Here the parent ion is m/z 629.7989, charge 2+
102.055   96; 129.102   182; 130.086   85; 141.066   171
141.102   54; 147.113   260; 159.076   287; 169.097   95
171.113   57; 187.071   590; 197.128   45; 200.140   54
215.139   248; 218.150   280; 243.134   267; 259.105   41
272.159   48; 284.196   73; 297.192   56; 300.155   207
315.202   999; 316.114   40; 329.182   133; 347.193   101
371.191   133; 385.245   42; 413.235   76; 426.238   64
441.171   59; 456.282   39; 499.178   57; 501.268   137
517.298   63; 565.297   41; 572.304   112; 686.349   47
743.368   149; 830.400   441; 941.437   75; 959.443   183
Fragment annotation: 147.113 is y1; 218.150 is y2; 315.202 is y3; 501.268 is y5; 572.304 is y6; 686.349 is y7; 743.368 is y8; 830.400 is y9; 959.443 is y10; 187.071 is b2; 300.155 is b3; 129.102 is y1-H2O; 130.086 is y1-NH3; 200.140 is y2-H2O; 297.192 is y3-H2O; 426.238 is y4-H2O; 941.437 is y10-H2O; 159.076 is a2; 272.159 is a3; 141.102 is internal PA-CO; 169.097 is internal PA; 215.139 is internal EL-CO; 243.134 is internal EL; 259.105 is internal SGN; 102.055 is immonium E
Leading candidate: GELESGNAGEPAK
Conf.: very high, 99%
Alternative assignments: nothing close
Formula: C51H83N15O22; Monoisotopic mass: 1257.5837 Da; Explained intensity: 82%; Bonds covered: 10 of 12; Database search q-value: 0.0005; Observed mass: 1257.583 Da; Specificity: one end was not made by the enzyme

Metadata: The biological source of the sample is Arabidopsis thaliana. Sample details: genotype: FER-GFP transgenic; treatment: FER-GFP pull-down. Enzymatic digestion was performed using trypsin. Run on Q Exactive Plus, fragmented with HCD.